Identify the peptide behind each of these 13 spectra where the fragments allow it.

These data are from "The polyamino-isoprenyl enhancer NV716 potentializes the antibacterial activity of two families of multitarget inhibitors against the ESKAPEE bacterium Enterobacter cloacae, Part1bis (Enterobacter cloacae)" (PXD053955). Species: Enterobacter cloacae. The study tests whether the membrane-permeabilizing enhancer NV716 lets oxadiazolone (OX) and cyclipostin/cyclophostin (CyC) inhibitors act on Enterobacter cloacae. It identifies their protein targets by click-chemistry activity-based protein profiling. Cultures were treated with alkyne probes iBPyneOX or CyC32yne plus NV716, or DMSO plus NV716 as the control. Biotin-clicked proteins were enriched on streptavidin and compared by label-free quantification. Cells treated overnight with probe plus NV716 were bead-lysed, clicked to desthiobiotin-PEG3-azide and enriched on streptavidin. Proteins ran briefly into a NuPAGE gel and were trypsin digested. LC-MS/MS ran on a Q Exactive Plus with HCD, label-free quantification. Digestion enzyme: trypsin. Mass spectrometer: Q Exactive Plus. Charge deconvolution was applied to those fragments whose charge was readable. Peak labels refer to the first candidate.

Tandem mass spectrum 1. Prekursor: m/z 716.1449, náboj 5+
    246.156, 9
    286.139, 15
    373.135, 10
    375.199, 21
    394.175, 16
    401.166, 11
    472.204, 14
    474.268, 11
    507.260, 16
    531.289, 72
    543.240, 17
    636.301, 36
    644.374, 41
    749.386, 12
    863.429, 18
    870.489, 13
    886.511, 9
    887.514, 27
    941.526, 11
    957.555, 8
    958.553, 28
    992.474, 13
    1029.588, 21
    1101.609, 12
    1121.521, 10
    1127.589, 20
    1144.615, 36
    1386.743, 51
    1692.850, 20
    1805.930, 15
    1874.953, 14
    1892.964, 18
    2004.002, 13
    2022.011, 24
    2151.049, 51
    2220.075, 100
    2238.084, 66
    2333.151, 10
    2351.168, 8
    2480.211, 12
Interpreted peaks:
373.135,internal EEN
375.199,y6 2+
394.175,y3
507.260,y4
636.301,y5
749.386,y6
863.429,y7
992.474,y8
1121.521,y9
Peptide: [Carbamidomethyl]-HFAATGKPLFSSHMIDLSEESLEENIEIC[Carbamidomethyl]SK
Certainty: unlikely
Lower-ranked matches: H[Carbamidomethyl]FAATGKPLFSSHMIDLSEESLEENIEIC[Carbamidomethyl]SK, unlikely
Same sequence; the site is what is uncertain.
Observed mass: 3575.688 Da

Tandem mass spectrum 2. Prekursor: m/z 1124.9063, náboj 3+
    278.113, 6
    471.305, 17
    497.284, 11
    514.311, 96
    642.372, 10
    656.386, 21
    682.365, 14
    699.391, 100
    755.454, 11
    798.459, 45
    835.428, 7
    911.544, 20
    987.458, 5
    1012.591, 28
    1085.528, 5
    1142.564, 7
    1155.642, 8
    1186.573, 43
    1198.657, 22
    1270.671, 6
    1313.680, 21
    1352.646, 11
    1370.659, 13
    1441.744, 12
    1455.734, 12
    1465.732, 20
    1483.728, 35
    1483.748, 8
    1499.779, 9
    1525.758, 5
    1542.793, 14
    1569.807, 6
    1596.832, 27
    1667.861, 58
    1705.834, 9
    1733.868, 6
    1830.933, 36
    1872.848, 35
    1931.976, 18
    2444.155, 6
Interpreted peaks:
497.284,y4-NH3
514.311,y4
642.372,y5
682.365,y6-NH3
699.391,y6
798.459,y7
911.544,y8
1012.591,y9
1085.528,b10
1186.573,b11
1198.657,y11
1313.680,y12
1352.646,b13-H2O
1370.659,b13
1441.744,y13
1465.732,b14-H2O
1483.748,b14
1525.758,y14-NH3
1542.793,y14
1596.832,b15
1667.861,b16
1830.933,b17
1931.976,b18
2444.155,b23-H2O
Peptide: VLENAEGDRTTPSIIAYTQDGETLVGQPAK[Carbamyl]R
Certainty: probable
Mods: carbamylation on K30
Observed mass: 3371.697 Da
Stretches of unproven order: V1-T10, P12-S13, G21-E22, P28-R31

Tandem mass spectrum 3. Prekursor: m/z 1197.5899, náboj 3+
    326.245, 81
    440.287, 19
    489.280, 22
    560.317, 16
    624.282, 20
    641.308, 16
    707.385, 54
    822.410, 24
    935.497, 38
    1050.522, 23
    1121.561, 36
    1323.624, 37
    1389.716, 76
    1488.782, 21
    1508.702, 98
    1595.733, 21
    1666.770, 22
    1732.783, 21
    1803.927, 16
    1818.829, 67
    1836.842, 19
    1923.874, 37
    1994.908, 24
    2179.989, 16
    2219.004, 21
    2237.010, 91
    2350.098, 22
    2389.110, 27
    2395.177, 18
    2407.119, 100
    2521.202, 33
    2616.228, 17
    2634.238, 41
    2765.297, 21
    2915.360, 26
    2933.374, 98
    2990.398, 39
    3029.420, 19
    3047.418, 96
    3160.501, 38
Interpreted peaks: nothing assigned
Peptide: unidentified
Observed mass: 3589.748 Da

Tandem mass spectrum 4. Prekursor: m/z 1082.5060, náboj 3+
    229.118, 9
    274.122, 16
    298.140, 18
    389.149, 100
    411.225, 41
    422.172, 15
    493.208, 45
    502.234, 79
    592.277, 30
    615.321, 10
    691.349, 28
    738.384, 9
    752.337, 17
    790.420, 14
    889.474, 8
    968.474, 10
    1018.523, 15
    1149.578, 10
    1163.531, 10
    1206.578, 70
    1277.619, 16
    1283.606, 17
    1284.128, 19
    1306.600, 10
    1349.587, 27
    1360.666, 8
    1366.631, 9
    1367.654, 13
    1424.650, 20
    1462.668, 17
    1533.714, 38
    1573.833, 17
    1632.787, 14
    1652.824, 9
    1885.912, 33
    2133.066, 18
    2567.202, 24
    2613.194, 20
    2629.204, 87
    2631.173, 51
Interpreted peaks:
229.118,b2
274.122,internal IC[Carbamidomethyl]
389.149,b3
422.172,y3
493.208,y4
502.234,b4
592.277,y5
615.321,b5
691.349,y6
790.420,y7
889.474,y8
1018.523,y9
1149.578,y10
1206.578,y11
1277.619,y12
1306.600,y26-H2O 2+
1360.666,y13-CH4SO
1366.631,b13
1367.654,b27-H2O 2+
1424.650,y13
2613.194,y26-NH3
Peptide: DIC[Carbamidomethyl]LIPSSAHGTNPASAQM[Oxidation]AGMEVVVVAC[Carbamidomethyl]DK at M+1
Certainty: unlikely
Lower-ranked matches: DIC[Carbamidomethyl]LIPSSAHGTN[Deamidated]PASAQM[Oxidation]AGMEVVVVAC[Carbamidomethyl]DK, unlikely; DIC[Carbamidomethyl]LIPSSAHGTNPASAQ[Deamidated]M[Oxidation]AGMEVVVVAC[Carbamidomethyl]DK, unlikely
Observed mass: 3244.496 Da (M+1 peak)

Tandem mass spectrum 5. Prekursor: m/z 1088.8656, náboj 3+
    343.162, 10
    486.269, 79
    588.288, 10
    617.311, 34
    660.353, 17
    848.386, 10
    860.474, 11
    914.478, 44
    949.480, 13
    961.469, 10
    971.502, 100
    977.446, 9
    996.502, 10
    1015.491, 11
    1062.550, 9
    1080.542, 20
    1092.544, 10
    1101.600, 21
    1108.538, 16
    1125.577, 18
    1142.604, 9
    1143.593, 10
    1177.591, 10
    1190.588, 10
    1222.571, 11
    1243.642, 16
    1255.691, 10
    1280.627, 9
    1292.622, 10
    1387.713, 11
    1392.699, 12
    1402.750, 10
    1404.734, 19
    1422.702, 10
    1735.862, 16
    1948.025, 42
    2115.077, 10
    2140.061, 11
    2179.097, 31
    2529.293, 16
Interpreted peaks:
486.269,y5
617.311,y6
848.386,b8
914.478,y9
971.502,y10
977.446,b9-H2O
1080.542,a10
1108.538,b10
1125.577,y11-NH3
1142.604,y11
1255.691,y12
1422.702,b14
2140.061,y23-NH3
Peptide: ELSAEGFNFIGTGVSGGEEGALK[Carbamyl]GPSIMPGGQK
Certainty: possible
Observed mass: 3263.575 Da

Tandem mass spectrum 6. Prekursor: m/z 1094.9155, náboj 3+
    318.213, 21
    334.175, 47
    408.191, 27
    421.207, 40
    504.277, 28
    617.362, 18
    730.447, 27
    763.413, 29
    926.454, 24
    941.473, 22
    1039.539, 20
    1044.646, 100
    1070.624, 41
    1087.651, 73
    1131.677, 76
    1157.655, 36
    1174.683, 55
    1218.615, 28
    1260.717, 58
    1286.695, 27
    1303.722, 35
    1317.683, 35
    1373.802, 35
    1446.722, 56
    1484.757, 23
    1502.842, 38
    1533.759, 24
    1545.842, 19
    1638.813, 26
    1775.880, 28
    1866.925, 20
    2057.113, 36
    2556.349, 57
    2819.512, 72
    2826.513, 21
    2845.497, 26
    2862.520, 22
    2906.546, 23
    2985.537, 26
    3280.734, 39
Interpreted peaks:
318.213,y2
334.175,b3
408.191,internal PYF
421.207,b4
504.277,y4
617.362,y5
730.447,y6
763.413,internal PYFINK
941.473,b8
1070.624,y9-NH3
1087.651,y9
1157.655,y10-NH3
1174.683,y10
1286.695,y11-NH3
1303.722,y11
1545.842,y13
1638.813,b15
1866.925,b17
2845.497,y25-NH3
2862.520,y25
Peptide: GYLSPYFINKPETGAVELESPFILLADK[Carbamyl]K
Certainty: possible
Observed mass: 3281.725 Da

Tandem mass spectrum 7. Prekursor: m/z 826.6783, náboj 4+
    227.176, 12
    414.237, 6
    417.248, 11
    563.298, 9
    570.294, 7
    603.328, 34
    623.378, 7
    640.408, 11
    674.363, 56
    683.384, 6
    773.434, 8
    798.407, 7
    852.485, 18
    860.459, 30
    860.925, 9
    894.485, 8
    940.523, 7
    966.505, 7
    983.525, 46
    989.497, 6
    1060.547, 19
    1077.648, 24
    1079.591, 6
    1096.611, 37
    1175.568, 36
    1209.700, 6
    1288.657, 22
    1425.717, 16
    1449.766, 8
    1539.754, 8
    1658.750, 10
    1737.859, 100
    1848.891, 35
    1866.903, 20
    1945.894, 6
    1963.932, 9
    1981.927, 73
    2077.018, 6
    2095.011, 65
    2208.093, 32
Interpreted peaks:
227.176,b2
414.237,internal LEK[Carbamyl]
417.248,y3
563.298,internal PTNHL
570.294,internal PDMLL
603.328,y4
623.378,b5-NH3
640.408,b5
674.363,y5
683.384,internal PDMLLL
773.434,y6
798.407,y27 4+
852.485,b7
860.459,y7
860.925,y15-NH3 2+
966.505,b8-NH3
983.525,b8
989.497,y8
1060.547,y9
1079.591,b9-NH3
1096.611,b9
1175.568,y10
1209.700,b10
1288.657,y11
1425.717,y12
1539.754,y13
1737.859,y15
1848.891,y16-H2O
1866.903,y16
1963.932,y17-H2O
1981.927,y17
2077.018,y18-H2O
2095.011,y18
2208.093,y19
Peptide: LLLEK[Carbamyl]PDMLLLDEPTNHLDAESVAWLER
Certainty: likely
Lower-ranked matches: [Carbamyl]-LLLEKPDMLLLDEPTNHLDAESVAWLER, unlikely
Same sequence; the site is what is uncertain.
Observed mass: 3302.684 Da

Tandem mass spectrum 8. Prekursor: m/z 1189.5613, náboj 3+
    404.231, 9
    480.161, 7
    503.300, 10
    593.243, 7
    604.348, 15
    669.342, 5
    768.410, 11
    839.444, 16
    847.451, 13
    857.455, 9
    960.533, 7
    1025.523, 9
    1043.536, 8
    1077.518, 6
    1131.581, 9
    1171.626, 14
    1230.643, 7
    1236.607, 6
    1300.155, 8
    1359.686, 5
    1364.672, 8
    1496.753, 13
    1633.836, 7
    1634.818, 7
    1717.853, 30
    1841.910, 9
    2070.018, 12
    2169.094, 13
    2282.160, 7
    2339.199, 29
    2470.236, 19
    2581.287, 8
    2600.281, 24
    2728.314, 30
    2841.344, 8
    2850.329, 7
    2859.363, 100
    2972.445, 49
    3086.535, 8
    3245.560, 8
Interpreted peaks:
480.161,b4
593.243,b5
1131.581,y11
1230.643,y12
1300.155,y24 2+
1359.686,y13
1364.672,y25 2+
1496.753,y14
1841.910,y17
2070.018,y19
2169.094,y20
2282.160,y21
2339.199,y22
2470.236,y23
2581.287,y24-H2O
2728.314,y25
2841.344,y26-H2O
2859.363,y26
2972.445,y27
3245.560,y29
Peptide: STMC[Carbamidomethyl]LIMEEMGLVVEAHHHEVATAGQNEIATR at M+2
Certainty: confident
Mods: carbamidomethylation on C4
Observed mass: 3565.662 Da (M+2 peak)
Stretches of unproven order: S1-M3, V14-E15, A16-H18, A22-R32

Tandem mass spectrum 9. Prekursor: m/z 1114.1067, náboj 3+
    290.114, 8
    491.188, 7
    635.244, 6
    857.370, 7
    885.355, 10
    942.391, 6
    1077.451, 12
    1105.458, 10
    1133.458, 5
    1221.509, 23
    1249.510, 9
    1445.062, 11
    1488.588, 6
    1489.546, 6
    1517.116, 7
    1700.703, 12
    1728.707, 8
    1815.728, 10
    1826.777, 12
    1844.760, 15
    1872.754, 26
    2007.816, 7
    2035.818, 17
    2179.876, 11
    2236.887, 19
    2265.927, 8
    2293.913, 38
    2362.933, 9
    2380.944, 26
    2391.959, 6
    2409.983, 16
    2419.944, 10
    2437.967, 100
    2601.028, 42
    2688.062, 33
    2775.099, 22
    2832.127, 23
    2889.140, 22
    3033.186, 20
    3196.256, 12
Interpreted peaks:
290.114,b3-H2O
491.188,b6-H2O
635.244,b8-H2O
942.391,y10
1105.458,y11
1249.510,y13
1445.062,b35 2+
1488.588,y35 2+
1728.707,y20
1815.728,y21
1872.754,y22
2035.818,y23
2179.876,y25
2236.887,y26
2293.913,y27
2362.933,y28-H2O
2380.944,y28
2419.944,y29-H2O
2437.967,y29
2601.028,y30
2688.062,y31
2775.099,y32
2832.127,y33
3033.186,y36
3196.256,y37
Peptide: GSYGSGGSSYGSGGGSYGSGGGGGGHGSYGS[Formyl]GSSSGGYR
Certainty: unlikely
Lower-ranked matches: GSYGSGGSSYGSGGGSYGSGGGGGGHGSYGSGS[Formyl]SSGGYR, unlikely; GSYGSGGSSYGSGGGSYGSGGGGGGHGSYGSGSS[Formyl]SGGYR, unlikely; GSYGSGGSSYGSGGGSYGSGGGGGGHGSYGSGSSS[Formyl]GGYR, unlikely
Same sequence; the site is what is uncertain.
Observed mass: 3339.298 Da

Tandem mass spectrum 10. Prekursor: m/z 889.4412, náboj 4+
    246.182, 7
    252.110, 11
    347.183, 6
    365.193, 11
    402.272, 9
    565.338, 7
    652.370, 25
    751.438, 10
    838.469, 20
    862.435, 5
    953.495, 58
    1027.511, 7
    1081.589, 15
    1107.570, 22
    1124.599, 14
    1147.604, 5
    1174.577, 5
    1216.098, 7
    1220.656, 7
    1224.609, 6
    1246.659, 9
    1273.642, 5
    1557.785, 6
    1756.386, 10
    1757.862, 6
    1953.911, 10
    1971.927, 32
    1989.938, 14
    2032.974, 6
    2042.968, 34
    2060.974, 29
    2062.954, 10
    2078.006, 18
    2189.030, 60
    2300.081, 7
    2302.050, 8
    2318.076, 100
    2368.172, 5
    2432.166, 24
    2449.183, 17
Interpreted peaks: nothing assigned
Peptide: unidentified
Observed mass: 3553.736 Da

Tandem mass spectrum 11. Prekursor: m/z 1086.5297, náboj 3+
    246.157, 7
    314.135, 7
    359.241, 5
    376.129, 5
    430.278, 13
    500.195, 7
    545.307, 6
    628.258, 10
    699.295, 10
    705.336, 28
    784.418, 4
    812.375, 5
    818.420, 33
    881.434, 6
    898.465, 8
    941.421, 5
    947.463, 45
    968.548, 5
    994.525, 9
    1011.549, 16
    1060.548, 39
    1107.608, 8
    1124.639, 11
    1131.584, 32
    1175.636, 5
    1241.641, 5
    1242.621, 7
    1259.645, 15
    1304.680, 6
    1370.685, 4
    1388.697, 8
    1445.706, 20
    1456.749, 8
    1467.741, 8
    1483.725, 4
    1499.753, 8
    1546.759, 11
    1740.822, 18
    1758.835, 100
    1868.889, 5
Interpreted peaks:
246.157,y2
314.135,internal PDT
359.241,y3
376.129,internal C[Carbamidomethyl]SQ
430.278,y4
545.307,y5
628.258,internal PDTGEQ
705.336,y6
784.418,b7
818.420,y7
881.434,b8-NH3
898.465,b8
947.463,y8
994.525,b9-NH3
1011.549,b9
1060.548,y9
1107.608,b10-NH3
1124.639,b10
1131.584,y10
1241.641,y11-H2O
1242.621,y11-NH3
1259.645,y11
1370.685,y12-H2O
1388.697,y12
1445.706,y13
1499.753,b13
1546.759,y14
1740.822,y16-H2O
1758.835,y16
1868.889,y17-H2O
Peptide: [Carbamyl]-KLGVDIDNLLC[Carbamidomethyl]SQPDTGEQALEIC[Carbamidomethyl]DALAR
Certainty: likely
Lower-ranked matches: K[Carbamyl]LGVDIDNLLC[Carbamidomethyl]SQPDTGEQALEIC[Carbamidomethyl]DALAR, unlikely
Same sequence; the site is what is uncertain.
Observed mass: 3256.567 Da

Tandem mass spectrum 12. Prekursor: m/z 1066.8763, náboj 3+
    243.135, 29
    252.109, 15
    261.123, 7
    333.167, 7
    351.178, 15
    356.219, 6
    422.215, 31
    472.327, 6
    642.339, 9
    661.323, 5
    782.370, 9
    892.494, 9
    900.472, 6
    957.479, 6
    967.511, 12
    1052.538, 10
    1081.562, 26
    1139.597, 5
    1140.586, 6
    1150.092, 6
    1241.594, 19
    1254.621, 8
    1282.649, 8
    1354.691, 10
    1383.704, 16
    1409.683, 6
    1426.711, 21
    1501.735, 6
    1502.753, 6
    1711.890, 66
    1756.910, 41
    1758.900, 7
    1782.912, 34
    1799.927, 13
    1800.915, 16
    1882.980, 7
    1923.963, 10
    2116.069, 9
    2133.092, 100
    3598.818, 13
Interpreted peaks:
243.135,b2
356.219,b3
642.339,y5
661.323,internal PYITAD
900.472,y16 2+
967.511,y8
1139.597,y10
1254.621,y11
1409.683,y13-NH3
1426.711,y13
1782.912,y16-NH3
1799.927,y16
Peptide: IELSSAQQTDVNLPYITADATGPK[Carbamyl]HMNIK
Certainty: possible
Observed mass: 3197.607 Da

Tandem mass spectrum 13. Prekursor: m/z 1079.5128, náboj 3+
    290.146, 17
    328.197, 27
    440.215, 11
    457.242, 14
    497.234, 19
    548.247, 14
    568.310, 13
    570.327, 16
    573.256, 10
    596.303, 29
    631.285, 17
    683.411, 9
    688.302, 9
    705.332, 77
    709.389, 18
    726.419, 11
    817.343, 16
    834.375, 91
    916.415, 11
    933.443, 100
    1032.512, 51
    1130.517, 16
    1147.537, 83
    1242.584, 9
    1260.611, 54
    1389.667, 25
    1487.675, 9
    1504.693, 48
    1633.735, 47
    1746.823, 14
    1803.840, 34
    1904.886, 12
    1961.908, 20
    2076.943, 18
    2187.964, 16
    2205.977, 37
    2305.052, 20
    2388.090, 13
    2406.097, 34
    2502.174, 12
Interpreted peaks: nothing assigned
Peptide: unidentified
Observed mass: 3235.517 Da